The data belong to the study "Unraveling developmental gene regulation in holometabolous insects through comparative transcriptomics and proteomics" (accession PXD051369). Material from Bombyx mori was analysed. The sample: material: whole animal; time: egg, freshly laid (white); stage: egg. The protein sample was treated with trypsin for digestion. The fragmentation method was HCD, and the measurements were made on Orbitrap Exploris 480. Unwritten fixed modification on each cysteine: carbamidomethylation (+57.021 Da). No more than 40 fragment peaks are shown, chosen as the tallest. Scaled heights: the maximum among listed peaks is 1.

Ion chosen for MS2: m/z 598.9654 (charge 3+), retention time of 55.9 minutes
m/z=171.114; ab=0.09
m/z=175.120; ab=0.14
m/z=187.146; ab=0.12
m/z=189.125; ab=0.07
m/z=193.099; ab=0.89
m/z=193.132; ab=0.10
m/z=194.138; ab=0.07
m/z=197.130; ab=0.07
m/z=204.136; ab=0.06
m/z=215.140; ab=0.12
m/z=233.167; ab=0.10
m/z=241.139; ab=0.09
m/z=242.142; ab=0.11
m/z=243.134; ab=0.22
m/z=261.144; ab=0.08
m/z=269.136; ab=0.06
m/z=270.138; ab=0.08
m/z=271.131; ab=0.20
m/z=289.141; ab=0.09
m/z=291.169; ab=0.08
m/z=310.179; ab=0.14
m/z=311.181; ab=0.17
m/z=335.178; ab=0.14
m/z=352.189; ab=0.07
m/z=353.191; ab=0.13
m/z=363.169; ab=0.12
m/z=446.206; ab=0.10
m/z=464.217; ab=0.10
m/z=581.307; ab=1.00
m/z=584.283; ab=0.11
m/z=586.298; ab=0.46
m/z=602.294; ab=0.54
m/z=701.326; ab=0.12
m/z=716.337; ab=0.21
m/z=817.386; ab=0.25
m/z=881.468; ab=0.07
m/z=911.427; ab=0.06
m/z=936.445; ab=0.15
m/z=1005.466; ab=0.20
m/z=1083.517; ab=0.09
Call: ITATGVCHTDAYTLSGK (prob. 0.60)
Neutral mass: 1793.874 Da
Matched peaks: y2 (204.136), y3 (291.169), b2 (215.140), b2-18 (197.130), a2 (187.146)